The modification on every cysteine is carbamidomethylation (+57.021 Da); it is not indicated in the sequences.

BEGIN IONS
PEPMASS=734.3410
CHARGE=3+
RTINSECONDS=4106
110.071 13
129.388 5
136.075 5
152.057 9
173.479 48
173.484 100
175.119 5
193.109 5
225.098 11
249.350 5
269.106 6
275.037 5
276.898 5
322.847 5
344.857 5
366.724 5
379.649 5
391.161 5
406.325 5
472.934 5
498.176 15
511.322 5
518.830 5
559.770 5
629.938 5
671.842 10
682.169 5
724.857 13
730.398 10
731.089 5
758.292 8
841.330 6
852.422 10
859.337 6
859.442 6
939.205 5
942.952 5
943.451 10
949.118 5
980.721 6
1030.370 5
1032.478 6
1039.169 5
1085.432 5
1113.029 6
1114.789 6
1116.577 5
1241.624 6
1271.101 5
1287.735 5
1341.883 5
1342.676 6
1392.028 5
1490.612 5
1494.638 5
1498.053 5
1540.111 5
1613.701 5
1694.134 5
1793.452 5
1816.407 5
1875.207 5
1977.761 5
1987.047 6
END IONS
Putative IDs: {"HMNDPYTPEEKEWQQIR": "99%"}
PTMs: none
Chemical formula: C96H141N27O31S
Matched intensity: 24%
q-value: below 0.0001
Precursor neutral mass: 2200.001 Da
Ion assignments: 175.119: y1; 730.398: y5; 859.442: y6; 1116.577: y8; 1342.676: y10; 671.842: y10(2+); 852.422: y13(2+); 1032.478: y16(2+); 269.106: b2; 498.176: b4; 758.292: b6; 379.649: b6(2+); 859.337: b7; 1085.432: b9; 841.330: b7-H2O; 110.071: immonium H; 136.075: immonium Y

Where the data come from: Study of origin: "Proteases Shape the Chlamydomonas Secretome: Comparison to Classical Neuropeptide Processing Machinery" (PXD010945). The specimen is from Chlamydomonas reinhardtii. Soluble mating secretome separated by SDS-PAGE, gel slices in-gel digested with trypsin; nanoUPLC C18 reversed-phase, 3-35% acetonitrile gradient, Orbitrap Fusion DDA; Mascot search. Experimental condition: material: soluble secretome of mating gametes; extract: SDS-PAGE gel slice, tryptic digest. Cleaved with trypsin. Instrument: Orbitrap Fusion (fragmentation by HCD).